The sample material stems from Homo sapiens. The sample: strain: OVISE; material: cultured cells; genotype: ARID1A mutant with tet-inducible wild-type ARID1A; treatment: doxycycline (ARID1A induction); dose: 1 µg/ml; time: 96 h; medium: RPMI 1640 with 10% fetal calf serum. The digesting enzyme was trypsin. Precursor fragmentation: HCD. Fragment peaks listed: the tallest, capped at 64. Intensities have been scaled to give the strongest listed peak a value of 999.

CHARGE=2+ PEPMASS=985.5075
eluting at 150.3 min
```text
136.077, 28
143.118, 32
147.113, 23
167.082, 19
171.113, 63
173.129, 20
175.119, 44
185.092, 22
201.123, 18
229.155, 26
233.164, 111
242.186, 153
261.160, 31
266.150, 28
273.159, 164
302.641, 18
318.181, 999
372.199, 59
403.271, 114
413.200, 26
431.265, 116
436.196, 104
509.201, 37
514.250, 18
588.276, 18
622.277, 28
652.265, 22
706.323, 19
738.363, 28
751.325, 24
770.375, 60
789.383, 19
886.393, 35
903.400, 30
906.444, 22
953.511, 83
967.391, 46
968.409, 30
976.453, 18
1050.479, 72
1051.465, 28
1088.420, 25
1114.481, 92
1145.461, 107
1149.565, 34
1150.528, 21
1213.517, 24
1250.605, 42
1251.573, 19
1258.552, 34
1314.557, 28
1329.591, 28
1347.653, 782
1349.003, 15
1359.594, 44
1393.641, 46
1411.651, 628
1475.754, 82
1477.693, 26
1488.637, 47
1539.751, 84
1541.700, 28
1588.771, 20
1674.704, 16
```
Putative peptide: GLFIKPTVFSEVTDNM[Oxidation]R (confidence 99%)
Modified residues: oxidation on M16
Chemical formula: C88H140N22O27S
Precursor error: +1.3 ppm
Cleavages seen: 8 of 16
Source protein: Retinaldehyde dehydrogenase 3 (ALDH1A3, P47895)
Protein positions: 390-406
Order not shown by the fragments: G1-L2, P6-V8, F9-V12, T13-D14, N15-M16
Marked peaks:
```text
136.077, 28 = ?
143.118, 32 = a2
147.113, 23 = ?
167.082, 19 = ?
171.113, 63 = b2
173.129, 20 = internal TV-CO
175.119, 44 = y1
185.092, 22 = ?
201.123, 18 = internal TV
229.155, 26 = ?
233.164, 111 = internal LF-CO
242.186, 153 = internal IK
261.160, 31 = internal LF
266.150, 28 = ?
273.159, 164 = ?
302.641, 18 = ?
318.181, 999 = b3
372.199, 59 = y3-CH4SO
403.271, 114 = a4
413.200, 26 = ?
431.265, 116 = b4
436.196, 104 = y3
509.201, 37 = ?
514.250, 18 = ?
588.276, 18 = y5-CH4SO
622.277, 28 = ?
652.265, 22 = y5
706.323, 19 = y12^2
738.363, 28 = ?
751.325, 24 = ?
770.375, 60 = y13^2
789.383, 19 = ?
886.393, 35 = ?
903.400, 30 = ?
906.444, 22 = ?
953.511, 83 = p-CH4SO^2
967.391, 46 = ?
968.409, 30 = ?
976.453, 18 = ?
1050.479, 72 = y9-CH4SO
1051.465, 28 = ?
1088.420, 25 = ?
1114.481, 92 = y9
1145.461, 107 = ?
1149.565, 34 = ?
1150.528, 21 = ?
1213.517, 24 = ?
1250.605, 42 = y11-CH4SO
1251.573, 19 = ?
1258.552, 34 = ?
1314.557, 28 = ?
1329.591, 28 = ?
1347.653, 782 = y12-CH4SO
1349.003, 15 = ?
1359.594, 44 = ?
1393.641, 46 = y12-H2O
1411.651, 628 = y12
1475.754, 82 = y13-CH4SO
1477.693, 26 = ?
1488.637, 47 = ?
1539.751, 84 = y13
1541.700, 28 = ?
1588.771, 20 = ?
1674.704, 16 = ?
```